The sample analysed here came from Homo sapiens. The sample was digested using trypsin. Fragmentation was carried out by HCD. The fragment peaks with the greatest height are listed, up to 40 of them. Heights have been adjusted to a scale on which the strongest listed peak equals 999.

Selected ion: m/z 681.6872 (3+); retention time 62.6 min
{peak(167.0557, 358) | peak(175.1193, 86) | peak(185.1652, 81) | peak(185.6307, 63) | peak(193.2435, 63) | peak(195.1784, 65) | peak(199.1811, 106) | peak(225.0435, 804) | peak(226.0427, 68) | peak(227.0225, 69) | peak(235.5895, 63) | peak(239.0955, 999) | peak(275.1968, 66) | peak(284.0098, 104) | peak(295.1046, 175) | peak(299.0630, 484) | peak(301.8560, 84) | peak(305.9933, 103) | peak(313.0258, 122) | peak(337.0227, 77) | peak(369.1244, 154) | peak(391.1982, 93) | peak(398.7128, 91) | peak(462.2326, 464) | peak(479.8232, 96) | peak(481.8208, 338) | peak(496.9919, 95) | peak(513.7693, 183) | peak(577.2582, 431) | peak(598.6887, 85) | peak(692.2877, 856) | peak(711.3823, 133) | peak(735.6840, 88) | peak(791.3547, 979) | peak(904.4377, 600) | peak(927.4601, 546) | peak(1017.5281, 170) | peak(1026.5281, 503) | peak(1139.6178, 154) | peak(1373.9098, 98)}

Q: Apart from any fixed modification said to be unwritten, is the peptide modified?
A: No, none.

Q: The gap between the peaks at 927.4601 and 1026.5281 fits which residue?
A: Delta = 99.0680; match: valine (V) (residue mass 99.0684).

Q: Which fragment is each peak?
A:
y1+: 175.12
y3+: 391.20
y4+: 462.23
b9++: 513.77
y5+: 577.26
y6+: 692.29
b6+: 711.38
y7+: 791.35
y8+: 904.44
b8+: 927.46
y9+: 1017.53
b9+: 1026.53
b10+: 1139.62

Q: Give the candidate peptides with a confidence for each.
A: SPHYLLSEVILVDDASER, almost certain, 99%

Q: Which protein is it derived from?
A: Polypeptide N-acetylgalactosaminyltransferase 13 (GALNT13, Q8IUC8), residues 142 to 159.